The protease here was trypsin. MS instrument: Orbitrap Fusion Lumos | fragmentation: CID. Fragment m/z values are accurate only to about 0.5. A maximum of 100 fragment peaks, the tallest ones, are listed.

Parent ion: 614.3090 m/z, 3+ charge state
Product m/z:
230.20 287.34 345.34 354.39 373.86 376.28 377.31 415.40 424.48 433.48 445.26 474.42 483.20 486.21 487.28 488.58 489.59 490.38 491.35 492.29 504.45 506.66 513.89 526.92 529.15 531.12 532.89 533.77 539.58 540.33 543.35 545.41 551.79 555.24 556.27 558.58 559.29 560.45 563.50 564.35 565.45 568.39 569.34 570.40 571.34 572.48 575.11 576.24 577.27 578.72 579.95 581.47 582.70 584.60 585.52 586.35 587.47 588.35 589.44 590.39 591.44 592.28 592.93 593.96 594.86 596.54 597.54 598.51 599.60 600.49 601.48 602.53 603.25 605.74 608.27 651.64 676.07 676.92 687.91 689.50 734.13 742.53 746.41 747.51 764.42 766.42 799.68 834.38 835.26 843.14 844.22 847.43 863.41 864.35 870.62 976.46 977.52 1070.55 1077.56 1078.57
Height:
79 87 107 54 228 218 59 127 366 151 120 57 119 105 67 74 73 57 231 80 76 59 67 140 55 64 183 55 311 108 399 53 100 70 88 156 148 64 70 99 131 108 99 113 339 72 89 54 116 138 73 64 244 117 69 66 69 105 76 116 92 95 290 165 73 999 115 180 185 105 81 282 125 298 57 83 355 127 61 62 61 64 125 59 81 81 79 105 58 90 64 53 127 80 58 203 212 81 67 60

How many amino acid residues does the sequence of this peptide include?
Its length is 15 residues.

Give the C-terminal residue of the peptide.
Lysine [K].

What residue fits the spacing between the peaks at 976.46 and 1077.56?
The difference is 101.10, which corresponds to threonine (T), residue mass 101.05.

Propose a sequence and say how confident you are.
[+42.0106]-ALPHSEDAITGDTDK[+229.1629] (confident)

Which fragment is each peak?
b13^2+ 676.07 | b10^2+ 539.58 | y9^2+ 582.70 | y2 491.35 | y1 376.28 | b9 976.46 | b8 863.41 | y5-H2O 746.41 | y3 592.28 | y5 764.42 | y2 13C 492.29 | b10 1077.56 | y5-H2O 13C 747.51 | y1 13C 377.31 | y6-H2O 847.43